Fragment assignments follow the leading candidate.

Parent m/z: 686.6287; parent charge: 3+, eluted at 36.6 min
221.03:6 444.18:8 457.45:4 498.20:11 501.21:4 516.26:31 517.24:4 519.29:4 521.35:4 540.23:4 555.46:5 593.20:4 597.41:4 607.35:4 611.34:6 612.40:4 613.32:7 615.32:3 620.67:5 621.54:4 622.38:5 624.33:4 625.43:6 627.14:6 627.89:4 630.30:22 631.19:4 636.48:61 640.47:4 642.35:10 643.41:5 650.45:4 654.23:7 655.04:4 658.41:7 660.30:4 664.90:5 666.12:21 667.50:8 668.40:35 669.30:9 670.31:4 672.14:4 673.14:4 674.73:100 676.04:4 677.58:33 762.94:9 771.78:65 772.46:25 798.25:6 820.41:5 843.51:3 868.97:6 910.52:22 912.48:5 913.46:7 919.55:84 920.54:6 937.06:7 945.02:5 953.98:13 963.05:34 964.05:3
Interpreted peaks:
b16++	919.55
b13++	771.78
b17++	963.05
y5+	516.26
b16-H2O++	910.52
y16+++	630.30
b17-H2O++	953.98
y5-H2O+	498.20
b17+++	642.35
b13-H2O++	762.94
b8+	913.46
y2+	221.03
b15++	868.97
b7+	798.25
b14++	820.41
y5+ isotope	517.24
Sequence: LGDIHFDDDEHFTPPTSD (prob. 90%)
Modified residues: none
Theoretical neutral mass: 2056.8650 Da
Intensity explained: 41%
Backbone bonds with an ion: 8 of 17
Measured neutral mass: 2056.864 Da
Peptide ends: one end was not made by the enzyme
Order taken from the database: L1-G2, D3-D7, D9-T13

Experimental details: The sample: run type: standard; material: synthetic tryptic peptide pool. Recorded with CID fragmentation (instrument: Orbitrap Fusion ETD). MS2 resolution: low (0.5 m/z tolerance). Source: synthetic peptides.